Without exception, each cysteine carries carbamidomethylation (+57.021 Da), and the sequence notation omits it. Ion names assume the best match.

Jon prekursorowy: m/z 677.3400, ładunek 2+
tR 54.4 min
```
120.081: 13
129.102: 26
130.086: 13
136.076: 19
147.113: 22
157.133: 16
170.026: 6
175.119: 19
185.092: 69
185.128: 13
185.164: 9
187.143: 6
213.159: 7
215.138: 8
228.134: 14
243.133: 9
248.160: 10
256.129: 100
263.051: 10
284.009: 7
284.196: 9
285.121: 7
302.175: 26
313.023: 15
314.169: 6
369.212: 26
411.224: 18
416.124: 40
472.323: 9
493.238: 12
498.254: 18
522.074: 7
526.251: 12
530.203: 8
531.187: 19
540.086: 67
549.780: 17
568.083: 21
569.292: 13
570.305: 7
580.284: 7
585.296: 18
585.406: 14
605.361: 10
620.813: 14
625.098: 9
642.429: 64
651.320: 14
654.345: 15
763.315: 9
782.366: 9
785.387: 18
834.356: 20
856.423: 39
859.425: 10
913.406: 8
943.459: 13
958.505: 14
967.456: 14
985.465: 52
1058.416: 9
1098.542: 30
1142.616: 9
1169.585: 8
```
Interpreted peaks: 147.113 -> y1; 248.160 -> y2; 411.224 -> y3; 526.251 -> y4; 654.345 -> y5; 785.387 -> y6; 856.423 -> y7; 985.465 -> y8; 493.238 -> y8²⁺; 1098.542 -> y9; 549.780 -> y9²⁺; 1169.585 -> y10; 585.296 -> y10²⁺; 620.813 -> y11²⁺; 185.092 -> b2; 256.129 -> b3; 369.212 -> b4; 498.254 -> b5; 569.292 -> b6; 943.459 -> b9; 129.102 -> y1-H2O; 130.086 -> y1-NH3; 967.456 -> y8-H2O; 228.134 -> a3; 157.133 -> int(AL-CO); 185.128 -> int(AL); 215.138 -> int(LE-CO); 243.133 -> int(LE); 314.169 -> int(ALE); 136.076 -> imm(Y)
Potential peptides:
1. (+42.01)-AAALEAMKDYTK (0.99)
Calculated monoisotopic mass: 1352.6646 Da
Matched intensity: 56%
Bonds covered: 11 of 11
From protein: Stress-induced-phosphoprotein 1 (STIP1, P31948)
Location: 435-446
Protein's organism: Homo sapiens
Neutral mass: 1352.665 Da
Order not shown by the fragments: none

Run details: Sample: Homo sapiens. Protease used: trypsin. How were the ions fragmented? By HCD.